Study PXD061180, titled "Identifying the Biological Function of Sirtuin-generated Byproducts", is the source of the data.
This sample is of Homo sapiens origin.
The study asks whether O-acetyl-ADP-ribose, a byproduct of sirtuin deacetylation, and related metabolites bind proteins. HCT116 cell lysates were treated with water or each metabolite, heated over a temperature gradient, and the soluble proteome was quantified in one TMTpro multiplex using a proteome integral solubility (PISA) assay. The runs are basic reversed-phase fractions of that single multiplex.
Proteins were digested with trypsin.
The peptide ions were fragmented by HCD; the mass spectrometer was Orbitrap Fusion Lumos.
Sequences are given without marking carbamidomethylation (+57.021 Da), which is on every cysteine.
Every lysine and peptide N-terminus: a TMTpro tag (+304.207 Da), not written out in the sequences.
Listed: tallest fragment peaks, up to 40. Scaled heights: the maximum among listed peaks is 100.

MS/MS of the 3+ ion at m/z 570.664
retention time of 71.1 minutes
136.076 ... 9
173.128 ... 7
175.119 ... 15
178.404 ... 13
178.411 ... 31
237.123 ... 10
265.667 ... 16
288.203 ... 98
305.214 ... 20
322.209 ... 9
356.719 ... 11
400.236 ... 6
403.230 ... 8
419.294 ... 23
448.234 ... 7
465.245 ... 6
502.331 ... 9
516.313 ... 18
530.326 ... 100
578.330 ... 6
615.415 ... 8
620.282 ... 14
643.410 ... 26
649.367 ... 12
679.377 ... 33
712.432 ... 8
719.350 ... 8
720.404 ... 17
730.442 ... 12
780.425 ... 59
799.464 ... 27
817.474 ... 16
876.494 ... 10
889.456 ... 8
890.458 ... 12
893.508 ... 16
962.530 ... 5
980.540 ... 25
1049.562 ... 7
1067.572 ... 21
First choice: PQLSSLTYIDIR, probability 0.99
Modified residues: only the fixed ones
Elemental formula: C71[13C]7H129N17[15N]2O23
Calculated mass: 1708.9684 Da
Bond coverage: 10 of 11
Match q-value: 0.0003
Protein match: Protocadherin Fat 1 (FAT1, Q14517)
Protein's organism: Homo sapiens
What each peak is: 530.33 -> b2, 288.20 -> y2, 780.43 -> y6, 679.38 -> y5, 799.46 -> b5-H2O, 643.41 -> b3, 980.54 -> y8, 1067.57 -> y9, 305.21 -> tag ion, 516.31 -> y4, 893.51 -> y7, 817.47 -> b5, 175.12 -> y1, 730.44 -> b4, 136.08 -> imm. Y, 502.33 -> a2, 403.23 -> y3, 712.43 -> b4-H2O, 615.42 -> a3, 1049.56 -> y9-H2O, 962.53 -> y8-H2O